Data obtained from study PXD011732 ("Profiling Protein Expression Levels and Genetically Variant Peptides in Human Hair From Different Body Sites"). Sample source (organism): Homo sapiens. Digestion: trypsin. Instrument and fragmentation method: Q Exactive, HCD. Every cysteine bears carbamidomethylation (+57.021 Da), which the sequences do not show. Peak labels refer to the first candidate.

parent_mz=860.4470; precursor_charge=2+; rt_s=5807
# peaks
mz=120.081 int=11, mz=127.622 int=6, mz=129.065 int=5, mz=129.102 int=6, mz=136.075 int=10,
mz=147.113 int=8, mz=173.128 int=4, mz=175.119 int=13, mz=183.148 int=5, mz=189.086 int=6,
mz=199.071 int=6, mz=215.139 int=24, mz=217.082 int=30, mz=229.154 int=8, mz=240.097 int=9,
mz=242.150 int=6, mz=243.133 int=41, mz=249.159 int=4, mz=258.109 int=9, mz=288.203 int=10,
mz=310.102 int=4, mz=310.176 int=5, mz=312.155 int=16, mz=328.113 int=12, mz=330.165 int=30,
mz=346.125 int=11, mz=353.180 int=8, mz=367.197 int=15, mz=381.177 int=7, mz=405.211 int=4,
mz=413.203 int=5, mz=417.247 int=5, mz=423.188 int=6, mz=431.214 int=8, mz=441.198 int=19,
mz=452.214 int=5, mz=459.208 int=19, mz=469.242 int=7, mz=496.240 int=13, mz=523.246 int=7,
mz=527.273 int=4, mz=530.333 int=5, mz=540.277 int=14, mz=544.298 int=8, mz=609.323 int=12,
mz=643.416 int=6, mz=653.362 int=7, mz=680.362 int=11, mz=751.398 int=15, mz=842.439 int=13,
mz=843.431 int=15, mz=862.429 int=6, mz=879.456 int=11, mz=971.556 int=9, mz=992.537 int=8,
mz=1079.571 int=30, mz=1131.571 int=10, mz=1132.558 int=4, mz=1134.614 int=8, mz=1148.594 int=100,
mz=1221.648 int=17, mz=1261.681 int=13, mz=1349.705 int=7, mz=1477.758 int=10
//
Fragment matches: y10 1221.648, y1 175.119, imm(Y) 136.075, y2 288.203, y8 971.556, b2 258.109, b2-18 240.097, b3-18 353.180, y9 1134.614, y11 1349.705, y5 643.416, y3 417.247, y4 530.333
Potential peptides:
1. EQLQSYQAEIIELR 0.90
Mods: none | Formula: C75H122N20O26 | Precursor mass error: -2.6 ppm | Explained intensity: 15% | Backbone bonds with an ion: 10 of 13 | Neutral mass: 1718.879 Da | Termini: one end was not made by the enzyme | Residues whose order the peaks leave open: E1-Q2, Q7-E9